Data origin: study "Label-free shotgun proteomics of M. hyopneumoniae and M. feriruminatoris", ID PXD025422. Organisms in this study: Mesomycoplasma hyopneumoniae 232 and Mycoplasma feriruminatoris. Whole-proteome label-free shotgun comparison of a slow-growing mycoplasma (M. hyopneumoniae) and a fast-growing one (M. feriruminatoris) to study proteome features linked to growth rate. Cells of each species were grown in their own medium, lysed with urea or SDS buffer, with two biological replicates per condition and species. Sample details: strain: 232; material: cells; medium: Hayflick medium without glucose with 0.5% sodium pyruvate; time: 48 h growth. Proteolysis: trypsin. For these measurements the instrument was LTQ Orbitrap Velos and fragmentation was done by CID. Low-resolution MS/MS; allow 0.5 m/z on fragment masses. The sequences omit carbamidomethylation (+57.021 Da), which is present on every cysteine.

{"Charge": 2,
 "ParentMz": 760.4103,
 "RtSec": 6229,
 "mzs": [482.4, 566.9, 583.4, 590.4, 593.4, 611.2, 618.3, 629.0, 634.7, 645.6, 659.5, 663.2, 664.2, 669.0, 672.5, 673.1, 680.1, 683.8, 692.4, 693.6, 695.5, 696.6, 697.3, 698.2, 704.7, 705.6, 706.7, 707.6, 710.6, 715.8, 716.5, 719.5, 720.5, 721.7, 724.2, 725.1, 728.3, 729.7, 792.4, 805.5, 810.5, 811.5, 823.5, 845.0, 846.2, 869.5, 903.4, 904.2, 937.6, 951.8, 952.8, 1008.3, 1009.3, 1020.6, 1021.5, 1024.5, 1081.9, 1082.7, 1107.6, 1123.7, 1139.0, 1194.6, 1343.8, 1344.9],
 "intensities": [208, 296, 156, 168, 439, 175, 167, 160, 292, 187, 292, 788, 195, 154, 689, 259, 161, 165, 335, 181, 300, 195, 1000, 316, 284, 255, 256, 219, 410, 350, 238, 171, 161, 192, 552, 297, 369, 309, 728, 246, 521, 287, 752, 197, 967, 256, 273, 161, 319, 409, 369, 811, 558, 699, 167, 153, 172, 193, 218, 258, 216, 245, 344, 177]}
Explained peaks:
583.4	y(5)
697.3	y(6) +N
810.5	y(7) +I
1020.6	y(9) +PI
1107.6	y(10) +S
1194.6	y(11) +S
710.6	b(7)
823.5	b(8) +I
937.6	b(9) +N
1123.7	b(10) +W
1343.8	b(12) +GY
482.4	b(5)-H2O
805.5	b(8)-H2O
698.2	y(6)+i
811.5	y(7)+i
1021.5	y(9)+i
1344.9	b(12)+i
ID: VIISSPIINWGYSA
Est. probability: 0.99
PTMs: none
Precursor error: -1.4 ppm
Matched intensity: 30%
Bond coverage: 8 of 13
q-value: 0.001
Taxon: Mesomycoplasma hyopneumoniae
Specificity: one end was not made by the enzyme